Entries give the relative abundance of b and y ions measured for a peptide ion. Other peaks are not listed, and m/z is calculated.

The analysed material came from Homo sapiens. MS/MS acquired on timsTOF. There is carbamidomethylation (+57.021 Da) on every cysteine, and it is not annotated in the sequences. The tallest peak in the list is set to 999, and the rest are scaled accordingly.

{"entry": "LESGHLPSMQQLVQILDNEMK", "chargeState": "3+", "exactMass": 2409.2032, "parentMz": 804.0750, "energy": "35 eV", "mz_array": [661.332,990.492,749.350,604.790,540.761,862.434,524.246,710.866,636.266,431.721,831.438,821.415,637.330,243.134,545.284,774.896,734.383,887.447,601.826,1208.573,1080.514,1132.556,1089.561,521.239,665.855,278.153,952.456,1420.725,1321.657,1330.703,1548.784,1202.645], "intensity_array": [999,974,838,792,609,568,518,510,493,477,477,444,431,410,406,390,323,319,311,299,278,278,261,232,224,220,220,207,199,182,174,153], "label": ["b12^2","y8","y6","b11^2","b10^2","y7","b5","b13^2","y5","y7^2","b15^2","b8","b6","b2","y9^2","b14^2","b7","y15^2","y10^2","b11","b10","b20^2","y9","y4","y11^2","y2","b9","b13","b12","y11","b14","y10"]}

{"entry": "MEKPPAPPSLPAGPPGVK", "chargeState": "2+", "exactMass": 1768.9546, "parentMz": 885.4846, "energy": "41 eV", "mz_array": [935.466,654.328,722.420,554.330,835.504,1284.731,1381.784,1116.641,486.238], "intensity_array": [999,940,823,793,607,539,509,490,480], "label": ["b9","b6","y8","y6","y9","y14","y15","y12","b4"]}

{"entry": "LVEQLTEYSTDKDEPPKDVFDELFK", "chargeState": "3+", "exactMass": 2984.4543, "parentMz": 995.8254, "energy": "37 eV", "mz_array": [1202.066,853.935,826.388,1151.542,1258.608,1387.158,761.867,667.853,536.308,1005.489,1225.584,470.261,1334.699,732.374,583.345,1045.002], "intensity_array": [999,939,807,734,609,596,569,509,503,483,457,430,331,318,304,271], "label": ["y20^2","y14^2","b14^2","y19^2","y21^2","y23^2","b13^2","y11^2","y4","y17^2","b21^2","b4","y11","y12^2","b5","b18^2"]}

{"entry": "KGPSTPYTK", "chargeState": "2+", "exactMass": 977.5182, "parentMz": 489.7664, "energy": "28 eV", "mz_array": [471.256,850.430,696.356,248.160,370.208,508.277,793.409,832.420,731.372,609.324,568.309], "intensity_array": [999,663,522,416,328,317,309,252,236,206,179], "label": ["b5","y8","y6","y2","b4","y4","y7","b8","b7","y5","b6"]}

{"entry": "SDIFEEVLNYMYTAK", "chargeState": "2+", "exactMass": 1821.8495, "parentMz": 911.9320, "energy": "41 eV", "mz_array": [316.150,1003.492,592.261,1102.560,721.304,482.261,613.301,820.372,776.365,1231.603,463.219,1360.645,319.198,1507.714,890.408], "intensity_array": [999,822,615,573,560,548,512,505,390,360,329,329,280,207,165], "label": ["b3","y8","b5","y9","b6","y4","y5","b7","y6","y10","b4","y11","y3","y12","y7"]}